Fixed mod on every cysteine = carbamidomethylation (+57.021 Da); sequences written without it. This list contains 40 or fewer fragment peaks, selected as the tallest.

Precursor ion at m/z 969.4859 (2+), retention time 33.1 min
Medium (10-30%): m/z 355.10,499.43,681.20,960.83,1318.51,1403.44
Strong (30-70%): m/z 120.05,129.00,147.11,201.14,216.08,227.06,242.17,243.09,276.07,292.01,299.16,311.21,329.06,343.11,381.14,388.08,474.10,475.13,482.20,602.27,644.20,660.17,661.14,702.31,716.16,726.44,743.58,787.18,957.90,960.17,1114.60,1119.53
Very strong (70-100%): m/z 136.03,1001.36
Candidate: QSLYQGFITLANYYEK - confident, 99%
PTMs: none
Monoisotopic mass: 1936.9571 Da
Explained intensity: 52%
Observed mass: 1936.957 Da
Order not fixed by the main ion series: Q1-S2, Y4-Q5, G6-F7, T9-L10
Peak annotations:
y1 +K	147.11
y2 +E	276.07
y4 +YY	602.27
y5 +N	716.16
y6 +A	787.18
y8 +TL	1001.36
y9 +I	1114.60
y11 +GF	1318.51
b2 +QS	216.08
b3 +L	329.06
y1-H2O	129.00
b3-H2O	311.21
b4-H2O	474.10
b6-NH3 or y11^2	660.17
prec-H2O^2	960.17
imm F	120.05
imm Y	136.03

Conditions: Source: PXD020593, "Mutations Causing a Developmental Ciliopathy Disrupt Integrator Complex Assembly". The study covers Drosophila melanogaster and Homo sapiens. Sample conditions: strain: S2. Digestion enzyme: trypsin. Spectrometer: Orbitrap Fusion. Fragment tolerance: 0.5 m/z.